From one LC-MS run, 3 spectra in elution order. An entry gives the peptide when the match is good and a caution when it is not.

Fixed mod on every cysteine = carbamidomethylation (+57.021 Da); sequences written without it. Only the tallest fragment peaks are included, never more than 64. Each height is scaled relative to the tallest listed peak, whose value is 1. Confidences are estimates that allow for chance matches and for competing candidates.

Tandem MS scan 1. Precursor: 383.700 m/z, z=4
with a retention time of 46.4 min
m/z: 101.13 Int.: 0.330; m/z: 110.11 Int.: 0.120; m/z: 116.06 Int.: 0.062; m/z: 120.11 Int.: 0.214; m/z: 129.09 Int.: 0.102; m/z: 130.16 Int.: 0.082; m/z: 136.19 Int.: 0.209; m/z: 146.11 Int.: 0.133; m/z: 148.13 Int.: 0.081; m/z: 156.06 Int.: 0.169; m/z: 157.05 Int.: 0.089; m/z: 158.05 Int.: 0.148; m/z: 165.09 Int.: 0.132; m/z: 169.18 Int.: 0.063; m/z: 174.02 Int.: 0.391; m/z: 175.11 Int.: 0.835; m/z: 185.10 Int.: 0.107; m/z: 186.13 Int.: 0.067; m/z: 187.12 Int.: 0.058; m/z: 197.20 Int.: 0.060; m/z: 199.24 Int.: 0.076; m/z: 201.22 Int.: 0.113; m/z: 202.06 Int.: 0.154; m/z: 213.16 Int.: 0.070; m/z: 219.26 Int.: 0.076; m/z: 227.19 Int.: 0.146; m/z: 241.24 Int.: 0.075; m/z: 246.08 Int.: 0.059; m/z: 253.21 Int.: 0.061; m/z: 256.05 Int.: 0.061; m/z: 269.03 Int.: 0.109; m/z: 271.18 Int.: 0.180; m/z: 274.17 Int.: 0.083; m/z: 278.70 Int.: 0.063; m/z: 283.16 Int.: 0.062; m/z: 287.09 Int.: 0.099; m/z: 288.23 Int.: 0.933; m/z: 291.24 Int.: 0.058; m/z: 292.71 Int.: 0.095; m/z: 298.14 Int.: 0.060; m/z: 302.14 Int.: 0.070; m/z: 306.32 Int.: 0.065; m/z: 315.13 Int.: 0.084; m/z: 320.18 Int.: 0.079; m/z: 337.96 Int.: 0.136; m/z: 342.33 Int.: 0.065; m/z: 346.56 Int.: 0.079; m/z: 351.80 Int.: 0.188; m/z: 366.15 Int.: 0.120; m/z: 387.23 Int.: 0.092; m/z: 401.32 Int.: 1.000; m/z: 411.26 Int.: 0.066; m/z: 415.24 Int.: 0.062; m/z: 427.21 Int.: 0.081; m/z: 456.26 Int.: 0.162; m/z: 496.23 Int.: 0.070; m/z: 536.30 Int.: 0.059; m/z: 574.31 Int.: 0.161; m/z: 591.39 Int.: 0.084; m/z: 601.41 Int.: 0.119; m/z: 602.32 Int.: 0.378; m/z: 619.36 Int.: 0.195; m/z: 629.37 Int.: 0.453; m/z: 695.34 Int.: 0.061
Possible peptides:
1. [Acetyl]-MNLM[Oxidation]LQNLNNIR, probability 85%
Fragment annotation:
m/z: 101.13 Int.: 0.330 n/a; m/z: 110.11 Int.: 0.120 n/a; m/z: 116.06 Int.: 0.062 n/a; m/z: 120.11 Int.: 0.214 n/a; m/z: 129.09 Int.: 0.102 n/a; m/z: 130.16 Int.: 0.082 n/a; m/z: 136.19 Int.: 0.209 n/a; m/z: 146.11 Int.: 0.133 a1; m/z: 148.13 Int.: 0.081 n/a; m/z: 156.06 Int.: 0.169 n/a; m/z: 157.05 Int.: 0.089 n/a; m/z: 158.05 Int.: 0.148 y1-NH3; m/z: 165.09 Int.: 0.132 n/a; m/z: 169.18 Int.: 0.063 n/a; m/z: 174.02 Int.: 0.391 b1; m/z: 175.11 Int.: 0.835 y1; m/z: 185.10 Int.: 0.107 n/a; m/z: 186.13 Int.: 0.067 n/a; m/z: 187.12 Int.: 0.058 n/a; m/z: 197.20 Int.: 0.060 n/a; m/z: 199.24 Int.: 0.076 n/a; m/z: 201.22 Int.: 0.113 n/a; m/z: 202.06 Int.: 0.154 n/a; m/z: 213.16 Int.: 0.070 n/a; m/z: 219.26 Int.: 0.076 n/a; m/z: 227.19 Int.: 0.146 n/a; m/z: 241.24 Int.: 0.075 n/a; m/z: 246.08 Int.: 0.059 n/a; m/z: 253.21 Int.: 0.061 n/a; m/z: 256.05 Int.: 0.061 n/a; m/z: 269.03 Int.: 0.109 n/a; m/z: 271.18 Int.: 0.180 y2-NH3 or b2-NH3; m/z: 274.17 Int.: 0.083 n/a; m/z: 278.70 Int.: 0.063 n/a; m/z: 283.16 Int.: 0.062 n/a; m/z: 287.09 Int.: 0.099 n/a; m/z: 288.23 Int.: 0.933 y2; m/z: 291.24 Int.: 0.058 n/a; m/z: 292.71 Int.: 0.095 n/a; m/z: 298.14 Int.: 0.060 n/a; m/z: 302.14 Int.: 0.070 n/a; m/z: 306.32 Int.: 0.065 n/a; m/z: 315.13 Int.: 0.084 n/a; m/z: 320.18 Int.: 0.079 n/a; m/z: 337.96 Int.: 0.136 n/a; m/z: 342.33 Int.: 0.065 n/a; m/z: 346.56 Int.: 0.079 n/a; m/z: 351.80 Int.: 0.188 n/a; m/z: 366.15 Int.: 0.120 n/a; m/z: 387.23 Int.: 0.092 n/a; m/z: 401.32 Int.: 1.000 b3; m/z: 411.26 Int.: 0.066 n/a; m/z: 415.24 Int.: 0.062 n/a; m/z: 427.21 Int.: 0.081 n/a; m/z: 456.26 Int.: 0.162 n/a; m/z: 496.23 Int.: 0.070 n/a; m/z: 536.30 Int.: 0.059 n/a; m/z: 574.31 Int.: 0.161 n/a; m/z: 591.39 Int.: 0.084 n/a; m/z: 601.41 Int.: 0.119 n/a; m/z: 602.32 Int.: 0.378 n/a; m/z: 619.36 Int.: 0.195 n/a; m/z: 629.37 Int.: 0.453 y5; m/z: 695.34 Int.: 0.061 n/a

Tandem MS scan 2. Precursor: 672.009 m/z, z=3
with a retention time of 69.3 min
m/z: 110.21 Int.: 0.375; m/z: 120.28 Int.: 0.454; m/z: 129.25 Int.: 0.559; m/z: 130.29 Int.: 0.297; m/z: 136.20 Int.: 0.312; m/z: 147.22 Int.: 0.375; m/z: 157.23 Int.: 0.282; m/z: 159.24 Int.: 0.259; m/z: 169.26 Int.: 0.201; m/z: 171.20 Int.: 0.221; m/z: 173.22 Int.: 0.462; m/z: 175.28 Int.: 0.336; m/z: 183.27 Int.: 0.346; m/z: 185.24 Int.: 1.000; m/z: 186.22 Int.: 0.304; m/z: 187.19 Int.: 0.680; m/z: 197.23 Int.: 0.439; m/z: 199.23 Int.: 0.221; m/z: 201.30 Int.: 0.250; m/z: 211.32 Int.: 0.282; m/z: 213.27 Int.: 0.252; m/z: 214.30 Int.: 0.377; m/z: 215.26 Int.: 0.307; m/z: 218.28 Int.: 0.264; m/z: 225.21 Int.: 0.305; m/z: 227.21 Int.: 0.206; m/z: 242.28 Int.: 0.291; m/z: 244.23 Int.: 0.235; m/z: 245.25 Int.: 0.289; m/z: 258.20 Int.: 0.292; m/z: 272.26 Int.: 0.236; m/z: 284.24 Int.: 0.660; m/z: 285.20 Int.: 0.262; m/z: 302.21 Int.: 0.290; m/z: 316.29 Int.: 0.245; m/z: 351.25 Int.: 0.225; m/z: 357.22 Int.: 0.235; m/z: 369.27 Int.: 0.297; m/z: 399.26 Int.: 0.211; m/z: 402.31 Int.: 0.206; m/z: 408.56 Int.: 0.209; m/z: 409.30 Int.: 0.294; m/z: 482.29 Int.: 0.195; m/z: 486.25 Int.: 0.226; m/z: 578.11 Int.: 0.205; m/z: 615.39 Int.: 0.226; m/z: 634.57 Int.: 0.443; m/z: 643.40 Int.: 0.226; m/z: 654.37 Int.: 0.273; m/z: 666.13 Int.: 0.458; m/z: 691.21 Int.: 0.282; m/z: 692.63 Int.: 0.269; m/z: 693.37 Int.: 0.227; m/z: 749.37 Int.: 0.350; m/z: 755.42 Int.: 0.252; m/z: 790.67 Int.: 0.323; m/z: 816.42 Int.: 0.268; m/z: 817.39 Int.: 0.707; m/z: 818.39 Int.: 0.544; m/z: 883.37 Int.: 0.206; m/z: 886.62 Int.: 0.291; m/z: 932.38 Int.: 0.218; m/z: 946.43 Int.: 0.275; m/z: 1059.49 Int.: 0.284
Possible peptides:
1. QLGSMLVEMAAHQVDKEK, probability 70%
2. GQVGGQVSVEVDSAPGTDLAK, probability 10%
The evidence is split between these peptides.
Fragment annotation for the first candidate:
m/z: 110.21 Int.: 0.375 imm H; m/z: 120.28 Int.: 0.454 n/a; m/z: 129.25 Int.: 0.559 y1-H2O; m/z: 130.29 Int.: 0.297 n/a; m/z: 136.20 Int.: 0.312 n/a; m/z: 147.22 Int.: 0.375 y1; m/z: 157.23 Int.: 0.282 n/a; m/z: 159.24 Int.: 0.259 n/a; m/z: 169.26 Int.: 0.201 n/a; m/z: 171.20 Int.: 0.221 n/a; m/z: 173.22 Int.: 0.462 n/a; m/z: 175.28 Int.: 0.336 n/a; m/z: 183.27 Int.: 0.346 n/a; m/z: 185.24 Int.: 1.000 n/a; m/z: 186.22 Int.: 0.304 n/a; m/z: 187.19 Int.: 0.680 n/a; m/z: 197.23 Int.: 0.439 n/a; m/z: 199.23 Int.: 0.221 n/a; m/z: 201.30 Int.: 0.250 n/a; m/z: 211.32 Int.: 0.282 n/a; m/z: 213.27 Int.: 0.252 n/a; m/z: 214.30 Int.: 0.377 a2; m/z: 215.26 Int.: 0.307 n/a; m/z: 218.28 Int.: 0.264 n/a; m/z: 225.21 Int.: 0.305 n/a; m/z: 227.21 Int.: 0.206 n/a; m/z: 242.28 Int.: 0.291 b2; m/z: 244.23 Int.: 0.235 n/a; m/z: 245.25 Int.: 0.289 n/a; m/z: 258.20 Int.: 0.292 y2-H2O; m/z: 272.26 Int.: 0.236 n/a; m/z: 284.24 Int.: 0.660 n/a; m/z: 285.20 Int.: 0.262 n/a; m/z: 302.21 Int.: 0.290 n/a; m/z: 316.29 Int.: 0.245 n/a; m/z: 351.25 Int.: 0.225 n/a; m/z: 357.22 Int.: 0.235 n/a; m/z: 369.27 Int.: 0.297 b4-NH3; m/z: 399.26 Int.: 0.211 n/a; m/z: 402.31 Int.: 0.206 n/a; m/z: 408.56 Int.: 0.209 n/a; m/z: 409.30 Int.: 0.294 n/a; m/z: 482.29 Int.: 0.195 n/a; m/z: 486.25 Int.: 0.226 b9-H2O++; m/z: 578.11 Int.: 0.205 n/a; m/z: 615.39 Int.: 0.226 n/a; m/z: 634.57 Int.: 0.443 b12++ or y11-H2O++; m/z: 643.40 Int.: 0.226 y11++; m/z: 654.37 Int.: 0.273 n/a; m/z: 666.13 Int.: 0.458 parent-H2O+++; m/z: 691.21 Int.: 0.282 n/a; m/z: 692.63 Int.: 0.269 n/a; m/z: 693.37 Int.: 0.227 n/a; m/z: 749.37 Int.: 0.350 y13++; m/z: 755.42 Int.: 0.252 n/a; m/z: 790.67 Int.: 0.323 n/a; m/z: 816.42 Int.: 0.268 n/a; m/z: 817.39 Int.: 0.707 n/a; m/z: 818.39 Int.: 0.544 n/a; m/z: 883.37 Int.: 0.206 y7; m/z: 886.62 Int.: 0.291 n/a; m/z: 932.38 Int.: 0.218 n/a; m/z: 946.43 Int.: 0.275 n/a; m/z: 1059.49 Int.: 0.284 n/a

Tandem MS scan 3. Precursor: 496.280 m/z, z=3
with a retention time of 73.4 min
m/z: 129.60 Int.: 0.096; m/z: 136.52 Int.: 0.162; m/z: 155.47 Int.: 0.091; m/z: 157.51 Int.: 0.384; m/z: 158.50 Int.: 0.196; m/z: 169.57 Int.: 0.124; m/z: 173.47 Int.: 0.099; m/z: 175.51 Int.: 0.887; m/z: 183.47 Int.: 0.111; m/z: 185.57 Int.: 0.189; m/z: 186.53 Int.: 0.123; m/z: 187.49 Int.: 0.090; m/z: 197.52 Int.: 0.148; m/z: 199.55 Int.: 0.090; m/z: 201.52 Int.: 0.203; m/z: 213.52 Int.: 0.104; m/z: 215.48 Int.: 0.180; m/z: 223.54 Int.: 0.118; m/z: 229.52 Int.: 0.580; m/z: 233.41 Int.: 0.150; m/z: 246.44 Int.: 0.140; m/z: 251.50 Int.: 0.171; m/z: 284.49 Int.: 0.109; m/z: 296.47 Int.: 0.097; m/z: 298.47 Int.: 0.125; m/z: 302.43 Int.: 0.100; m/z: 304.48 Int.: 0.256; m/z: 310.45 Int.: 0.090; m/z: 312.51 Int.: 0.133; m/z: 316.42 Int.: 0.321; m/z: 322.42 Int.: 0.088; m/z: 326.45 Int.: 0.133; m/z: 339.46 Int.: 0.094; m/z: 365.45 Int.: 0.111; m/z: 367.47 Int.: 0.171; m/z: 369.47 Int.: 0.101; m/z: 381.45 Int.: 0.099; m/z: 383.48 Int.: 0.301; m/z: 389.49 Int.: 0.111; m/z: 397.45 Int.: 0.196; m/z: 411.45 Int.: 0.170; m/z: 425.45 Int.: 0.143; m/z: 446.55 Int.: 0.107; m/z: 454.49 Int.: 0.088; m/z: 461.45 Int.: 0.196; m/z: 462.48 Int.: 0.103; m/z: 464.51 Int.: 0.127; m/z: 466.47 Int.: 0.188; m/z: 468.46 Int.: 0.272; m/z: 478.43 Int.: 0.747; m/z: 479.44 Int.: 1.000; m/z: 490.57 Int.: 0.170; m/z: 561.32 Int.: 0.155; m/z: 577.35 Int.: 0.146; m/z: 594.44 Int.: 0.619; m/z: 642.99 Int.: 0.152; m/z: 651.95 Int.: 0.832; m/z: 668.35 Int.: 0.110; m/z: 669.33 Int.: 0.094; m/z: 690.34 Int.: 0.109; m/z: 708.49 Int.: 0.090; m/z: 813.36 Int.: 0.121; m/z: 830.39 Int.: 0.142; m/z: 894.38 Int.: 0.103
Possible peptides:
1. ALDIRDELATTLR, probability 99%
Fragment annotation:
m/z: 129.60 Int.: 0.096 n/a; m/z: 136.52 Int.: 0.162 n/a; m/z: 155.47 Int.: 0.091 n/a; m/z: 157.51 Int.: 0.384 a2 or y1-H2O; m/z: 158.50 Int.: 0.196 n/a; m/z: 169.57 Int.: 0.124 n/a; m/z: 173.47 Int.: 0.099 n/a; m/z: 175.51 Int.: 0.887 y1; m/z: 183.47 Int.: 0.111 n/a; m/z: 185.57 Int.: 0.189 b2; m/z: 186.53 Int.: 0.123 n/a; m/z: 187.49 Int.: 0.090 n/a; m/z: 197.52 Int.: 0.148 n/a; m/z: 199.55 Int.: 0.090 n/a; m/z: 201.52 Int.: 0.203 n/a; m/z: 213.52 Int.: 0.104 n/a; m/z: 215.48 Int.: 0.180 n/a; m/z: 223.54 Int.: 0.118 n/a; m/z: 229.52 Int.: 0.580 n/a; m/z: 233.41 Int.: 0.150 n/a; m/z: 246.44 Int.: 0.140 n/a; m/z: 251.50 Int.: 0.171 n/a; m/z: 284.49 Int.: 0.109 n/a; m/z: 296.47 Int.: 0.097 n/a; m/z: 298.47 Int.: 0.125 n/a; m/z: 302.43 Int.: 0.100 n/a; m/z: 304.48 Int.: 0.256 n/a; m/z: 310.45 Int.: 0.090 n/a; m/z: 312.51 Int.: 0.133 n/a; m/z: 316.42 Int.: 0.321 n/a; m/z: 322.42 Int.: 0.088 n/a; m/z: 326.45 Int.: 0.133 n/a; m/z: 339.46 Int.: 0.094 n/a; m/z: 365.45 Int.: 0.111 n/a; m/z: 367.47 Int.: 0.171 n/a; m/z: 369.47 Int.: 0.101 n/a; m/z: 381.45 Int.: 0.099 n/a; m/z: 383.48 Int.: 0.301 n/a; m/z: 389.49 Int.: 0.111 y3; m/z: 397.45 Int.: 0.196 n/a; m/z: 411.45 Int.: 0.170 n/a; m/z: 425.45 Int.: 0.143 n/a; m/z: 446.55 Int.: 0.107 n/a; m/z: 454.49 Int.: 0.088 n/a; m/z: 461.45 Int.: 0.196 n/a; m/z: 462.48 Int.: 0.103 n/a; m/z: 464.51 Int.: 0.127 n/a; m/z: 466.47 Int.: 0.188 n/a; m/z: 468.46 Int.: 0.272 n/a; m/z: 478.43 Int.: 0.747 n/a; m/z: 479.44 Int.: 1.000 n/a; m/z: 490.57 Int.: 0.170 y4; m/z: 561.32 Int.: 0.155 n/a; m/z: 577.35 Int.: 0.146 n/a; m/z: 594.44 Int.: 0.619 y10++; m/z: 642.99 Int.: 0.152 n/a; m/z: 651.95 Int.: 0.832 y11++; m/z: 668.35 Int.: 0.110 n/a; m/z: 669.33 Int.: 0.094 n/a; m/z: 690.34 Int.: 0.109 n/a; m/z: 708.49 Int.: 0.090 n/a; m/z: 813.36 Int.: 0.121 n/a; m/z: 830.39 Int.: 0.142 n/a; m/z: 894.38 Int.: 0.103 n/a

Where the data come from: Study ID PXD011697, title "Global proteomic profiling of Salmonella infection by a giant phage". The analysed material came from Salmonella phage SPN3US. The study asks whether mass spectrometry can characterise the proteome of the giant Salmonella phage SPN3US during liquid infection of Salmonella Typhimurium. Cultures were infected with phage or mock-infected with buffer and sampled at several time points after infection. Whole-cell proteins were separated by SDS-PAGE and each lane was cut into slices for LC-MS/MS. The digesting enzyme was trypsin. Source instrument: Orbitrap Fusion Lumos. Fragments were measured at unit resolution, so match them within 0.5 m/z.